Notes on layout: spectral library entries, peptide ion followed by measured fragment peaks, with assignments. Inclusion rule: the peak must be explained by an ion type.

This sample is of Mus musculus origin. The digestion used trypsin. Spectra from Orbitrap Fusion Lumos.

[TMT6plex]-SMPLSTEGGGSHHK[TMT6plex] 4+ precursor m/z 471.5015
110.071	124	H immonium
230.169	267	cleaved tag
257.170	117	y_2++
289.207	39	a_1
317.202	276	b_1
376.275	433	y_1
397.726	37	y_5++
420.247	276	a_2
430.231	57	b_2-H2O
445.743	28	y_7-H2O++
448.242	999	b_2
513.334	371	y_2
545.295	40	b_3
630.384	65	a_4
650.393	128	y_3
658.380	142	b_4
727.401	61	b_5-H2O
745.410	36	b_5
851.468	67	y_6
908.490	237	y_7
1019.521	78	y_8-H2O
1037.532	77	y_8
1138.579	55	y_9
1225.612	75	y_10
How sure: 99%

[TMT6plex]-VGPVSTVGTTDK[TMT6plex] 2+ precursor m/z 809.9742
230.170	999	cleaved tag
254.150	34	internal-GPV
301.243	315	a_1
329.238	314	b_1
341.181	35	internal-GPVS
376.276	499	y_1
386.260	180	b_2
491.303	60	y_2
554.386	115	a_4
582.381	139	b_4
592.352	71	y_3
641.419	42	a_5
669.414	101	b_5
693.397	68	y_4
732.415	34	y_5-H2O
742.464	68	a_6
750.419	288	y_5
770.460	135	b_6
800.970	76	p-H2O++
841.534	68	a_7
849.488	99	y_6
869.529	114	b_7
926.552	48	b_8
950.540	57	y_7
1037.567	136	y_8
1233.688	118	y_10
1243.672	169	b_11
1290.712	262	y_11
How sure: 99%

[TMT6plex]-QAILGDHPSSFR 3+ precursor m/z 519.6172
110.071	485	H immonium
120.080	34	F immonium
157.097	22	internal-PS-CO
167.081	18	internal-PS-H2O
175.118	123	y_1
185.092	33	internal-PS
207.112	36	internal-SF-CO
225.098	43	internal-DH-CO
230.169	108	cleaved tag
235.107	21	internal-SF
235.118	41	internal-HP
253.093	24	internal-DH
254.113	49	internal-PSS-H2O
272.123	35	internal-PSS
305.160	50	y_2-NH3
310.114	34	internal-GDH
322.187	23	y_2
330.233	70	a_1
358.228	250	b_1
401.270	67	a_2
409.219	59	y_3
419.192	16	internal-PSSF
423.198	19	y_7++
429.265	528	b_2
478.240	22	y_4-H2O
496.251	245	y_4
514.354	84	a_3
542.349	461	b_3
575.293	76	y_5-H2O
593.303	999	y_5
627.438	19	a_4
655.433	151	b_4
712.352	47	y_6-H2O
712.455	89	b_5
730.362	190	y_6
827.481	572	b_6
845.390	17	y_7
902.411	66	y_8
936.544	17	a_7
946.528	17	b_7-H2O
964.540	59	b_7
1015.494	42	y_9
1199.614	15	y_11
How sure: 99%

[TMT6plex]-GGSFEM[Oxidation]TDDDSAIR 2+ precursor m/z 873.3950
158.092	72	y_1-NH3
175.119	429	y_1
230.170	384	cleaved tag
256.092	36	internal-DSA-H2O
259.196	42	a_1
271.176	185	y_2-NH3
274.103	43	internal-DSA
287.191	94	b_1
316.218	39	a_2
342.213	52	y_3-NH3
344.212	89	b_2
359.239	85	y_3
403.250	125	a_3
428.261	35	y_4-H2O
431.245	210	b_3
446.272	999	y_4
544.273	39	y_5-NH3
550.318	402	a_4
561.299	477	y_5
578.313	258	b_4
658.315	48	y_6-H2O
659.297	32	y_6-NH3
676.325	476	y_6
679.361	314	a_5
707.356	492	b_5
790.393	147	b_6-CH4SO
791.352	245	y_7
854.391	36	b_6
864.390	74	p-H2O++
875.375	39	y_8-NH3
891.440	45	b_7-CH4SO
892.399	106	y_8
975.436	142	y_9-CH4SO
1006.467	213	b_8-CH4SO
1104.479	55	y_10-CH4SO
1121.493	208	b_9-CH4SO
1236.520	323	b_10-CH4SO
1251.543	63	y_11-CH4SO
1323.551	88	b_11-CH4SO
1338.577	38	y_12-CH4SO
1394.590	92	b_12-CH4SO
How sure: 99%

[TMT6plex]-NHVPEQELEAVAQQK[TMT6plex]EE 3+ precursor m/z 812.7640
227.102	112	internal-PE
230.170	544	cleaved tag
243.133	78	internal-EL
258.108	68	internal-EQ
290.673	79	b_3++
344.213	148	b_1
355.160	236	internal-PEQ
403.721	99	b_5++
453.277	167	a_2
481.271	704	b_2
484.203	184	internal-PEQE
552.345	172	a_3
580.340	999	b_3
597.287	67	internal-PEQEL
634.360	182	y_3
685.421	45	internal-AQQK[TMT6plex]
726.329	40	internal-PEQELE
762.419	125	y_4
806.434	108	b_5
873.452	100	y_5-NH3
890.477	124	y_5
934.493	238	b_6
961.513	219	y_6
1060.587	45	y_7
1063.535	573	b_7
1131.618	108	y_8
1176.620	105	b_8
1260.658	60	y_9
1305.663	191	b_9
How sure: 99%